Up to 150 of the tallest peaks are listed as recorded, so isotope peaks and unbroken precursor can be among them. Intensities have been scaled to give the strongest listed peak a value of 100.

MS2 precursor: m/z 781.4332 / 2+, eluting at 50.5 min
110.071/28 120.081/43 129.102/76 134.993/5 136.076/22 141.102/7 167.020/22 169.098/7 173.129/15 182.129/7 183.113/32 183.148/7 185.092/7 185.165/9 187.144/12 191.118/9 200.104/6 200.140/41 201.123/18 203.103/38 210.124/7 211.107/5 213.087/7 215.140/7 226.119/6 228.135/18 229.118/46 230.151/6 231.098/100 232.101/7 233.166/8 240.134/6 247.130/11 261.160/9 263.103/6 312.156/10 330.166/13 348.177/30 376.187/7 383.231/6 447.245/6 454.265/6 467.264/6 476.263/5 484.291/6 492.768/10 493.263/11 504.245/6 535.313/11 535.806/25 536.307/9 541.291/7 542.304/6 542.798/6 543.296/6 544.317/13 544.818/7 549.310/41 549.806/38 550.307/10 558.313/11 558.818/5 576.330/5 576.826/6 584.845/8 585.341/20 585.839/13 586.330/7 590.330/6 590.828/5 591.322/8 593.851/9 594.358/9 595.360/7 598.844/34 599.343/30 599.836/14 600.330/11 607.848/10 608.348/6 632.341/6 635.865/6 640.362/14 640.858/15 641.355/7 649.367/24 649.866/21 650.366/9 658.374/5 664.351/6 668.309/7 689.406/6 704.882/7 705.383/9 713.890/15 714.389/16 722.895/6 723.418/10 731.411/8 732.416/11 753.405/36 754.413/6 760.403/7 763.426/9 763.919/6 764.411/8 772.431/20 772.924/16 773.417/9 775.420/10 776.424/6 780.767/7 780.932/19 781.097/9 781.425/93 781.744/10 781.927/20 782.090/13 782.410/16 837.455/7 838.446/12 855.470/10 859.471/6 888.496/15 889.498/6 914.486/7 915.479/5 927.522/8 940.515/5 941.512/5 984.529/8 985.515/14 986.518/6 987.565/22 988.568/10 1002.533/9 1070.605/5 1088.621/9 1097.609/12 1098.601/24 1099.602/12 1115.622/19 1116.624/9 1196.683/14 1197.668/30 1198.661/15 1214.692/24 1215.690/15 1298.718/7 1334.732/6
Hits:
* QVKQKGADFLVTEV	confident, 99%
Calculated mass: 1560.8512 Da
Error: +0.4 ppm
Backbone bonds with an ion: 8 of 13
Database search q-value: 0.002
Taxon: Homo sapiens
Residues the ladder does not order: Q1-V2, K3-Q4, K5-D8
Fragment assignments: 247.130 (y2 +EV) | 348.177 (y3 +T) | 447.245 (y4 +V) | 1334.732 (y12) | 228.135 (b2 +QV) | 484.291 (b4 +KQ) | 855.470 (b8) | 1002.533 (b9 +F) | 1115.622 (b10 +L) | 558.313 (b10++) | 1214.692 (b11 +V) | 607.848 (b11++) | 658.374 (b12++ +T) | 722.895 (b13++ +E) | 229.118 (y2-H2O) | 330.166 (y3-H2O) | 210.124 (b2-H2O) | 211.107 (b2-NH3) | 467.264 (b4-NH3) | 723.418 (b7-NH3) | 837.455 (b8-H2O) | 838.446 (b8-NH3) | 984.529 (b9-H2O) | 985.515 (b9-NH3) | 492.768 (b9-H2O++) | 493.263 (b9-NH3++) | 1097.609 (b10-H2O) | 1098.601 (b10-NH3) | 549.310 (b10-H2O++) | 1196.683 (b11-H2O) | 1197.668 (b11-NH3) | 598.844 (b11-H2O++) | 1298.718 (b12-NH3) | 649.367 (b12-H2O++) | 713.890 (b13-H2O++) | 200.140 (a2) | 772.431 (p-H2O++) | 173.129 (internal-VT-CO) | 183.113 (internal-VT-H2O) | 201.123 (internal-VT) | 203.103 (internal-TE-CO) | 213.087 (internal-TE-H2O) | 231.098 (internal-TE) | 233.166 (internal-FL-CO) | 261.160 (internal-FL) | 263.103 (internal-DF) | 376.187 (internal-DFL) | 120.081 (imm(F)) | 232.101 (internal-TE 13C) | 558.818 (b10++ 13C) | 599.343 (b11-H2O++ 13C) | 608.348 (b11++ 13C) | 649.866 (b12-H2O++ 13C) | 650.366 (b12-H2O++ 13C2) | 714.389 (b13-H2O++ 13C) | 986.518 (b9-NH3 13C) | 1099.602 (b10-NH3 13C) | 1116.624 (b10 13C) | 1198.661 (b11-NH3 13C) | 1215.690 (b11 13C)

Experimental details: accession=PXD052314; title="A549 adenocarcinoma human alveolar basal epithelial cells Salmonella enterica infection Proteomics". Organisms in this study: Escherichia coli and Homo sapiens. Sample conditions: strain: A549; material: cells. Take into account that no protease digestion was applied to these peptides. How were the spectra acquired? On Orbitrap Exploris 480, using HCD.